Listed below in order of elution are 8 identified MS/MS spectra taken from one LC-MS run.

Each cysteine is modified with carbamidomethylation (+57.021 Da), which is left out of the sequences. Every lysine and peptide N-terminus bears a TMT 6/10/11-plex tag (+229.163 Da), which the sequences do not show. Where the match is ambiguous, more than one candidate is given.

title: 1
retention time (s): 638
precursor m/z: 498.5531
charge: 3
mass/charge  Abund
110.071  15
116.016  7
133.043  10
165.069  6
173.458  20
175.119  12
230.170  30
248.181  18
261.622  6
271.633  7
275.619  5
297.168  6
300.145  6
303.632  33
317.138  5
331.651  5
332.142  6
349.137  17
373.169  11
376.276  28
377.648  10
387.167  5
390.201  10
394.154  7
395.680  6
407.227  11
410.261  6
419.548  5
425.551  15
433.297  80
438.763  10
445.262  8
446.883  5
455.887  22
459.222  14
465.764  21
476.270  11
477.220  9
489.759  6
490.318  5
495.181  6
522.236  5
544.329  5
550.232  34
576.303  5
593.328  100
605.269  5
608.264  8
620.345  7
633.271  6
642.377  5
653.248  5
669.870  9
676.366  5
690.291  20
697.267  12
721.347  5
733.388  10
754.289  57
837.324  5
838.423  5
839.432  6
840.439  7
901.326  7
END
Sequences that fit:
#1 CCM[+15.9949]GM[+15.9949]CGK, 0.99
Modifications: oxidation on M3 and oxidation on M5 | Cleavages seen: 7 of 7 | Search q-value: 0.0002 | Residues the ladder does not order: none
Fragment annotation:
593.328 y3
433.297 y2
754.289 b4
550.232 b2
230.170 whole tag
376.276 y1
690.291 b4-CH4SO
697.267 b3
133.043 immonium C(cam)
390.201 b1
733.388 y5-CH4SO
477.220 precursor-CH4SO 3+
901.326 b5
297.168 y3 2+
633.271 b3-CH4SO
576.303 y3-NH3
676.366 y4-CH4SO
522.236 a2
837.324 b5-CH4SO

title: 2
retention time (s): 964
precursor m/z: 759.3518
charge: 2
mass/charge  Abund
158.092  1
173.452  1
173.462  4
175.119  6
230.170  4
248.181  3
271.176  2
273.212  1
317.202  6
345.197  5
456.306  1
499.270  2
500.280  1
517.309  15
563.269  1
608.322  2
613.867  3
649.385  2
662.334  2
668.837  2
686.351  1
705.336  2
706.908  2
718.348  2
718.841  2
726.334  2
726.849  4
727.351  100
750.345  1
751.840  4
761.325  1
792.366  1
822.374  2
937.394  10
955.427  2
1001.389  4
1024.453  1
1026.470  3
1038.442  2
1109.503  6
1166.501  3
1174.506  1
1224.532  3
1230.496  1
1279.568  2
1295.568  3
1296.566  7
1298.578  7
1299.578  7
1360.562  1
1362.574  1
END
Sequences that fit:
#1 DM[+15.9949]AYCDTQLR, 0.99
Modifications: oxidation on M2 | Cleavages seen: 7 of 9 | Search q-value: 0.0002 | Residues the ladder does not order: C5-D6, T7-Q8
Fragment annotation:
727.351 precursor-CH4SO 2+
517.309 y4
937.394 b6-CH4SO
175.119 y1
317.202 a1
1109.503 y9-CH4SO
345.197 b1
230.170 whole tag
1001.389 b6
1026.470 y8
1166.501 b8-CH4SO
662.334 b4-CH4SO
499.270 b3-CH4SO
955.427 y7
726.334 b4
271.176 y2-NH3
1038.442 b7-CH4SO
158.092 y1-NH3
792.366 y6
500.280 y4-NH3
750.345 precursor-H2O 2+
1230.496 b8
563.269 b3

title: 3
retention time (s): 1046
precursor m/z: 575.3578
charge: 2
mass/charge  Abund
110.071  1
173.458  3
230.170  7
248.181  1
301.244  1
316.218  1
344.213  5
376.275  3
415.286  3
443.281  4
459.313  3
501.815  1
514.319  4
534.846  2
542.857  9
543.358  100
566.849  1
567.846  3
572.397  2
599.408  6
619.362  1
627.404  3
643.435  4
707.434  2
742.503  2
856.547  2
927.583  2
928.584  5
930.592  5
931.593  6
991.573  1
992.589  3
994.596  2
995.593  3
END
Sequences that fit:
#1 AAAALM[+15.9949]K, 0.90
Modifications: oxidation on M6 | Cleavages seen: 4 of 6 | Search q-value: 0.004 | Residues the ladder does not order: A1-A3
Fragment annotation:
543.358 precursor-CH4SO 2+
230.170 whole tag
599.408 a5
643.435 y4-CH4SO
443.281 b3
514.319 b4
415.286 a3
627.404 b5
376.275 y1
459.313 y2-CH4SO
572.397 y3-CH4SO
707.434 y4
619.362 y3-NH3
566.849 precursor-NH3 2+

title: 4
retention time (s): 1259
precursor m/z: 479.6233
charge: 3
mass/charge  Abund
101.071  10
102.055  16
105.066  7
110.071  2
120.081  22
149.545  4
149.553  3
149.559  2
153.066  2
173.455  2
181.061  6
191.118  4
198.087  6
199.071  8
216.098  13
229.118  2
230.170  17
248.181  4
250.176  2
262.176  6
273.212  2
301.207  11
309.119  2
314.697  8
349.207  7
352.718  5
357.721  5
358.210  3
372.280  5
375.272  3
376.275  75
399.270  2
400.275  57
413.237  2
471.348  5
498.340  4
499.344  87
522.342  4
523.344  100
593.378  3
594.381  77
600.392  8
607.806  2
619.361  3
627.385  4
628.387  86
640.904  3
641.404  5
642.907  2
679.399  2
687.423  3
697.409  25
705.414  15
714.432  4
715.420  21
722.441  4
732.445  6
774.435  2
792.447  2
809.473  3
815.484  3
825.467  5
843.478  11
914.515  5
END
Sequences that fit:
#1 AVVESQAFK, 0.99
Modifications: only the fixed ones | Cleavages seen: 8 of 8 | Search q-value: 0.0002 | Residues the ladder does not order: none
Fragment annotation:
523.344 y2
499.344 b3
628.387 b4
594.381 y3
376.275 y1
400.275 b2
697.409 b5-H2O
120.081 immonium F
715.420 b5
230.170 whole tag
102.055 immonium E
705.414 y4-NH3
216.098 int. SQ
301.207 b1
843.478 b6
101.071 immonium Q
600.392 a4
262.176 y2 2+
198.087 int. SQ-H2O
372.280 a2
471.348 a3
914.515 b7
825.467 b6-H2O
722.441 y4
815.484 a6
687.423 a5
809.473 y5
273.212 a1
229.118 int. VE
792.447 y5-NH3

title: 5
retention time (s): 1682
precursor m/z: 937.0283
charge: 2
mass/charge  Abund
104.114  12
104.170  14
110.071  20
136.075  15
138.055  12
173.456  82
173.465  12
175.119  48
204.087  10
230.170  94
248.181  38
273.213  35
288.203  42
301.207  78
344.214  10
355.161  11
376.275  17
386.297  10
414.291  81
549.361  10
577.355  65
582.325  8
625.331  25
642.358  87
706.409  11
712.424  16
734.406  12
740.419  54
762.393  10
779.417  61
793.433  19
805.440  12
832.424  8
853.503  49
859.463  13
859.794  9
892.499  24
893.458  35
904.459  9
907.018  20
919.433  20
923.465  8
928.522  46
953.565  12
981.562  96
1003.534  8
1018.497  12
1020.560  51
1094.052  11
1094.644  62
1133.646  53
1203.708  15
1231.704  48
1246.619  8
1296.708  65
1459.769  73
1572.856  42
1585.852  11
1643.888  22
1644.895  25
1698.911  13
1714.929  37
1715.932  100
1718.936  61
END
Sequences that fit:
#1 ALYYLQIHPQELR, 0.99
Modifications: only the fixed ones | Cleavages seen: 10 of 12 | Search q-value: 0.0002 | Residues the ladder does not order: P9-E11
Fragment annotation:
981.562 b6
230.170 whole tag
642.358 y5
414.291 b2
301.207 b1
1459.769 y11
577.355 b3
1296.708 y10
1094.644 b7
779.417 y6
740.419 b4
1133.646 y9
1020.560 y8
853.503 b5
1231.704 b8
175.119 y1
928.522 precursor-NH3 2+
288.203 y2
1572.856 y12
273.213 a1
625.331 y5-NH3
892.499 y7
110.071 immonium H
793.433 b11 2+
712.424 a4
136.075 immonium Y
1203.708 a8
953.565 a6
355.161 int. PQE
1585.852 b11
549.361 a3
386.297 a2
762.393 y6-NH3
1003.534 y8-NH3

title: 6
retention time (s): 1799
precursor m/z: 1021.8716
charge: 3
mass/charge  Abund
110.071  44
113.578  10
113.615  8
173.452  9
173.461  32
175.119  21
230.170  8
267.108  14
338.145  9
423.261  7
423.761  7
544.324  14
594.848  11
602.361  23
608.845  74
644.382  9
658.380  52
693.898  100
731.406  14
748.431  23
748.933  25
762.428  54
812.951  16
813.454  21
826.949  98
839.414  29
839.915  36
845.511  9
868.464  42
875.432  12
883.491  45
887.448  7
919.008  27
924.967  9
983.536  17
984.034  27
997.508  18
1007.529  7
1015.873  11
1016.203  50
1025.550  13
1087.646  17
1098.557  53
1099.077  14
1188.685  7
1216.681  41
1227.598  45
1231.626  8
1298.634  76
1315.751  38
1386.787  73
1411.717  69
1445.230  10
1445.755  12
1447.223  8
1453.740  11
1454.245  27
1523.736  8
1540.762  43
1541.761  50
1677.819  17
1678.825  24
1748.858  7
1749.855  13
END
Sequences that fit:
#1 KEELEEVAHELAETEHENTVLR, 0.99
Modifications: only the fixed ones | Cleavages seen: 15 of 21 | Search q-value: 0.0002 | Residues the ladder does not order: K1-E3, L4-E5, N18-L21
Fragment annotation:
693.898 b8 2+
826.949 b10 2+
1298.634 y11
608.845 b6 2+
1386.787 b8
1411.717 y12
762.428 b9 2+
1098.557 y9
658.380 b7 2+
1541.761 y13 isotope
1016.203 precursor-NH3 3+
883.491 b11 2+
1227.598 y10
110.071 immonium H
1540.762 y13
868.464 y7
1216.681 b6
1315.751 b7
839.915 y14 2+ isotope
839.414 y14 2+
984.034 b13 2+ isotope
919.008 b12 2+
1678.825 y14 isotope
602.361 y5
175.119 y1
997.508 y8
1087.646 b5
983.536 b13 2+
1677.819 y14
267.108 int. HE
544.324 b5 2+
731.406 y6
1025.550 b14-NH3 2+
1749.855 y15 isotope
1015.873 precursor-H2O 3+
338.145 int. AHE
845.511 b3
230.170 whole tag
1231.626 b17 2+
1523.736 y13-NH3
1188.685 a6
1748.858 y15
423.761 b3 2+ isotope
423.261 b3 2+

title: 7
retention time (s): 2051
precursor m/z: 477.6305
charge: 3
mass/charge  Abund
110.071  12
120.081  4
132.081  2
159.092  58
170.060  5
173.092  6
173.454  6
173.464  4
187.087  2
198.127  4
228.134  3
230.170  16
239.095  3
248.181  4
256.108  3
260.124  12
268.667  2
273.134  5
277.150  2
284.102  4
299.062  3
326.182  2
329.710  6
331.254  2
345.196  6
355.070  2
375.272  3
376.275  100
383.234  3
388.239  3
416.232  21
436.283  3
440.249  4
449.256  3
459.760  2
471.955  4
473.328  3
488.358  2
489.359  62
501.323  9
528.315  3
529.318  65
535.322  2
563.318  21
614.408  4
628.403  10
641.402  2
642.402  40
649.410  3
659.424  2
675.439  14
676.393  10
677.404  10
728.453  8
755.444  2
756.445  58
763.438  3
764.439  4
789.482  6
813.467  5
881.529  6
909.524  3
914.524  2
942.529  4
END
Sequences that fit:
#1 DALLNWLK, 0.99
Modifications: only the fixed ones | Cleavages seen: 7 of 7 | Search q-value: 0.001 | Residues the ladder does not order: none
Fragment annotation:
376.275 y1
529.318 b3
489.359 y2
756.445 b5
159.092 immonium W
642.402 b4
416.232 b2
230.170 whole tag
675.439 y3
501.323 a3
728.453 a5
345.196 b1
789.482 y4
329.710 y3-NH3 2+
614.408 a4
942.529 b6
471.955 precursor-NH3 3+
228.134 int. LN
388.239 a2
914.524 a6

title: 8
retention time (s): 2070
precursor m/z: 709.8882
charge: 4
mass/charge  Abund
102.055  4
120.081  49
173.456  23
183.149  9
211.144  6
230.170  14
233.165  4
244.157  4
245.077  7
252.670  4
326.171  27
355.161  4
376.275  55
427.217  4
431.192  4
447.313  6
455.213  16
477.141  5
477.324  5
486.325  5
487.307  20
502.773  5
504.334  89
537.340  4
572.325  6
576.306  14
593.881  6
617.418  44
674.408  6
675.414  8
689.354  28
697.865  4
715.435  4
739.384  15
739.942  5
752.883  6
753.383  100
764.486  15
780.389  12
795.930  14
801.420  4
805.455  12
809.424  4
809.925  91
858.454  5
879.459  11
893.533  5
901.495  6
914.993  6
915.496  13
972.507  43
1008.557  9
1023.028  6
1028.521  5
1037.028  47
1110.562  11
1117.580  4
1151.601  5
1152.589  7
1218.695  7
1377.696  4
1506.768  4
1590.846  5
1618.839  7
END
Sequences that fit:
#1 INDRFEFPEQLPLDEFLQK, 0.99
Modifications: only the fixed ones | Cleavages seen: 13 of 18 | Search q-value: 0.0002 | Residues the ladder does not order: I1-D3, R4-E6, P8-E9
Fragment annotation:
753.383 b10 2+
809.925 b11 2+
504.334 y2
376.275 y1
120.081 immonium F
1037.028 b15 2+
617.418 y3
972.507 b14 2+
689.354 b9 2+
326.171 int. PLD
487.307 y2-NH3
455.213 int. PLDE
764.486 y4
576.306 b7 2+
230.170 whole tag
915.496 b13 2+ isotope
1110.562 b16 2+
1008.557 y6
183.149 int. LP-CO
1618.839 b11
245.077 int. DE
1218.695 y8
211.144 int. LP
914.993 b13 2+
572.325 b3
1151.601 b7
502.773 b6 2+
486.325 y2-H2O
858.454 b12 2+
893.533 y5
1028.521 b15-NH3 2+
1590.846 a11
252.670 y2 2+
102.055 immonium E
1377.696 b9
244.157 y2-NH3 2+
355.161 int. PEQ

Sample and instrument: organism=Homo sapiens. The sample: material: sperm from semen; clinical group: normal. Cleavage enzyme: trypsin. MS2 spectra: HCD, acquired on Orbitrap Fusion.